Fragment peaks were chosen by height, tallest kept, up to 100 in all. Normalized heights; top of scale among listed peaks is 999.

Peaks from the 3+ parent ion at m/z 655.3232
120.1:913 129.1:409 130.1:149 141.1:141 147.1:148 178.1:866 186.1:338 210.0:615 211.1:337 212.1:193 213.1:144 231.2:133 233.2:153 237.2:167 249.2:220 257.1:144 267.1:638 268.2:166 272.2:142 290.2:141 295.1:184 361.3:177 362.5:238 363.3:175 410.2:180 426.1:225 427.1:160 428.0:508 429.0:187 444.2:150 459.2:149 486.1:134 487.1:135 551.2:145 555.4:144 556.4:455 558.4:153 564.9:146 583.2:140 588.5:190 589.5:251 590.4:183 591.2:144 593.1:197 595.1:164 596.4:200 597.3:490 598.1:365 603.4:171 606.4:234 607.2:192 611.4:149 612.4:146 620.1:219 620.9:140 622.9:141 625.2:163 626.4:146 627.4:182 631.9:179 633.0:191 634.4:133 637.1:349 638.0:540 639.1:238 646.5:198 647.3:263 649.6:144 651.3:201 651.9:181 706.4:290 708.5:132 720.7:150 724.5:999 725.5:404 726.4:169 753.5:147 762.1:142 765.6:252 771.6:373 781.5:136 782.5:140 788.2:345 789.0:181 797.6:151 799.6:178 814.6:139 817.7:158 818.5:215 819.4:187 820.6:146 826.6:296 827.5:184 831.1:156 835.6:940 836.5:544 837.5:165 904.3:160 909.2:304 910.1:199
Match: FFEECDPNKDKHITLK, probability 99%
Mods: none
Formula: C88H134N22O27S
Monoisotopic mass: 1962.9509 Da
Error: -1.6 ppm
Cleavages seen: 8 of 15
From protein: SPARC-like protein 1 (SPARCL1, Q14515)
Location: 630-645
Species: Homo sapiens
Measured neutral mass: 1962.948 Da
Labelled peaks: 835.6 [y14(2+)], 120.1 [F immonium], 267.1 [a2], 428.0 [y7(2+)], 597.3 [y10(2+)], 129.1 [y1-H2O], 909.2 [y15(2+)], 706.4 [y12(2+)], 295.1 [b2], 361.3 [y3], 611.4 [y5], 147.1 [y1], 649.6 [parent-H2O(3+)]

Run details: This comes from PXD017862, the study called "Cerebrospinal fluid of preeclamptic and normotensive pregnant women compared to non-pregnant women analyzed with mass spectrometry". Taxonomy: Homo sapiens. Conditions of this sample: material: cerebrospinal fluid. The peptides result from digestion with trypsin. Peptides were fragmented with HCD and the spectra were recorded on Orbitrap Fusion Lumos. Low-resolution MS/MS; allow 0.5 m/z on fragment masses.